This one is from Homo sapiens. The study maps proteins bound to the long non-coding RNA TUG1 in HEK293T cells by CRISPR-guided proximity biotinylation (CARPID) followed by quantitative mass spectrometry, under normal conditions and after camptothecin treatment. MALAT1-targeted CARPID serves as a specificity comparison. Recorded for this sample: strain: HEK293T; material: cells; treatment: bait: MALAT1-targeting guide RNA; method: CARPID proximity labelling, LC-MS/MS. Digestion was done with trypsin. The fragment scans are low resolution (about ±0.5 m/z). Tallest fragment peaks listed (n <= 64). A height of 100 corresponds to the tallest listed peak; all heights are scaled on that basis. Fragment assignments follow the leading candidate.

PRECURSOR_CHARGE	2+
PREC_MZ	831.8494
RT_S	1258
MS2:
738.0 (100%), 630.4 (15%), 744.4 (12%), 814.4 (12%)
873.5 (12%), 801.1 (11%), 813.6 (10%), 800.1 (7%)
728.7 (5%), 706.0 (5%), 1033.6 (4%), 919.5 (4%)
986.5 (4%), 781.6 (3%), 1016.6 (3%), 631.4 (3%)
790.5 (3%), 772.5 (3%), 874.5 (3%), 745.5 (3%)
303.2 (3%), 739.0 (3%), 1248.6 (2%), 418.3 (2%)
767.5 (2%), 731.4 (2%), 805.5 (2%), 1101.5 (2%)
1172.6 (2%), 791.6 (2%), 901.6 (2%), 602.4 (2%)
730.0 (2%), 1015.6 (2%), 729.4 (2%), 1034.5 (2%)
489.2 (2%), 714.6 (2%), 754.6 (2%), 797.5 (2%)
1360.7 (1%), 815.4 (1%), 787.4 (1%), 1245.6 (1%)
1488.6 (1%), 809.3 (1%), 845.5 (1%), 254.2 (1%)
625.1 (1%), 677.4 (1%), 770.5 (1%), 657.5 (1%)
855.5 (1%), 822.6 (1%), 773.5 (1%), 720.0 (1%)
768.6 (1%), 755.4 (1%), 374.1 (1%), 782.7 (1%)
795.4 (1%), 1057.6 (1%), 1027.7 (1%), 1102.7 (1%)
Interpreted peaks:
y3: 303.2
y4: 418.3
y6: 630.4
y7: 744.4
y8: 873.5
y9: 986.5
y10: 1101.5
y11: 1248.6
y13++: 738.0
y14++: 781.6
b7: 790.5
b8: 919.5
b9: 1033.6
b11: 1245.6
b9-NH3: 1016.6
y6 13C: 631.4
y7 13C: 745.5
b7 13C: 791.6
y8 13C: 874.5
b9 13C: 1034.5
y10 13C: 1102.7
Leading candidate: TSPEM[Oxidation]DIQ[Deamidated]NPDDGAR (95%)
PTMs: oxidation on M5 and deamidation on Q8
Elemental formula: C65H103N19O30S
Mass error: +0.2 ppm
Matched intensity: 63%
Bonds covered: 10 of 14
From protein: Proliferation marker protein Ki-67 (MKI67, P46013)
Position in protein: 3127-3141
Organism: Homo sapiens
Neutral mass: 1661.684 Da